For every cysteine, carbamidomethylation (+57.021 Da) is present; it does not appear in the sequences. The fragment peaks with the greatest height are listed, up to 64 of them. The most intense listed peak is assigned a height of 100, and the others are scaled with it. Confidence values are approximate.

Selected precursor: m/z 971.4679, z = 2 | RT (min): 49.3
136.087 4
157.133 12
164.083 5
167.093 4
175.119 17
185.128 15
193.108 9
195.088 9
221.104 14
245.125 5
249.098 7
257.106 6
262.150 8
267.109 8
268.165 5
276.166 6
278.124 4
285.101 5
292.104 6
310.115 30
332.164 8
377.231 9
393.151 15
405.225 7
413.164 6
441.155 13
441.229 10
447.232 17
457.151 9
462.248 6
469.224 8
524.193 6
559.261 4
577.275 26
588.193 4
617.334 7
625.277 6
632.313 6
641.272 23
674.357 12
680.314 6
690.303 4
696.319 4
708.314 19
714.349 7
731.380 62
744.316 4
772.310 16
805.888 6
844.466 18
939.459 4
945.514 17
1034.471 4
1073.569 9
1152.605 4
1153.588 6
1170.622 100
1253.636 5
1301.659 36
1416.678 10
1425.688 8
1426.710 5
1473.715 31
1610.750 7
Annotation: 157.133 a2, 167.093 int HG-CO, 175.119 y1, 185.128 b2, 195.088 int HG, 245.125 y2-NH3, 257.106 int M[Oxidation]H-CO, 262.150 y2, 268.165 b3-CH4SO, 285.101 int M[Oxidation]H, 310.115 int HGD, 332.164 b3, 405.225 b4-CH4SO, 441.155 int HGDM, 441.229 a4, 447.232 y4, 457.151 int M[Oxidation]HGD, 462.248 b5-CH4SO, 469.224 b4, 577.275 b6-CH4SO, 617.334 y6, 641.272 b6, 674.357 y7, 708.314 b7-CH4SO, 714.349 y8-NH3, 731.380 y8, 744.316 a7, 772.310 b7, 805.888 y16^2, 844.466 y9, 945.514 y10, 1034.471 b10-CH4SO, 1073.569 y11, 1152.605 y12-H2O, 1153.588 y12-NH3, 1170.622 y12, 1301.659 y13, 1416.678 y14, 1473.715 y15, 1610.750 y16
Call: ALM[Oxidation]HGDMPQTIGGGIGQSR (confident)
Mods: oxidation on M3; Elemental formula: C79H132N26O27S2; Calculated mass: 1940.9197 Da; Mass error: +0.8 ppm; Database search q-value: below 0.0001; From protein: Aspartate--ammonia ligase (asnA, B4F0D5); Location: 281-299; Species: Proteus mirabilis; Measured neutral mass: 1940.921 Da; Stretches of unproven order: A1-L2, G14-I15, G16-Q17

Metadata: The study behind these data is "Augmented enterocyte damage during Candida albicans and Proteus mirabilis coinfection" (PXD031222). The study's record names Candida albicans and Proteus mirabilis HI4320. Experimental condition: strain: HI4320; medium: KBM cell culture medium; treatment: none (unconditioned medium); time: 5 h. The protease here was trypsin. Acquisition instrument: Q Exactive HF.